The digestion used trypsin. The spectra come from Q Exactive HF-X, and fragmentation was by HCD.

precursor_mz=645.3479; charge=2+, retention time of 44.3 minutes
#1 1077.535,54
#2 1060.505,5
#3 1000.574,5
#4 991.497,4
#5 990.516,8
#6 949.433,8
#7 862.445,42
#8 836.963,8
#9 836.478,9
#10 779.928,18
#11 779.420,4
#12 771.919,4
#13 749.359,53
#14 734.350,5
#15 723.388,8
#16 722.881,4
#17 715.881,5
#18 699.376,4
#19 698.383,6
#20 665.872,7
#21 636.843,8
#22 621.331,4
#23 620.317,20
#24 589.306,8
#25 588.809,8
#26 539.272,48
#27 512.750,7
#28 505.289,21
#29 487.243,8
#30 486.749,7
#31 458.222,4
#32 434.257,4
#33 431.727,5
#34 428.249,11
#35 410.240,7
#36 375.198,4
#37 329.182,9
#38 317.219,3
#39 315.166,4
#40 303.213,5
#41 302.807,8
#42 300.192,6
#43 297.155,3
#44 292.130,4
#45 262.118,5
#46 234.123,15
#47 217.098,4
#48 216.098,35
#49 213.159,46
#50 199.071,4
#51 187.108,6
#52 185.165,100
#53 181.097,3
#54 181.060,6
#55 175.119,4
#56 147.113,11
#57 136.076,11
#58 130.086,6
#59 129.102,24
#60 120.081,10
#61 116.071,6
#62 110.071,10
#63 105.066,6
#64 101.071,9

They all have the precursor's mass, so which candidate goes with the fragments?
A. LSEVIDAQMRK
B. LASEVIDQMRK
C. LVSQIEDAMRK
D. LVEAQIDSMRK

The answer is C.

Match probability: 0.99
Explained peaks:
147.113	y1
303.213	y2
434.257	y3
505.289	y4
620.317	y5
749.359	y6
862.445	y7
431.727	y7++
990.516	y8
1077.535	y9
539.272	y9++
588.809	y10++
213.159	b2
300.192	b3
428.249	b4
129.102	y1-H2O
130.086	y1-NH3
486.749	y8-H2O++
487.243	y8-NH3++
1060.505	y9-NH3
410.240	b4-H2O
185.165	a2
636.843	precursor-NH3++
187.108	int. VS
216.098	int. SQ
297.155	int. VSQ-H2O
315.166	int. VSQ
329.182	int. SQI
458.222	int. SQIE
101.071	imm(Q)
589.306	y10++ M+1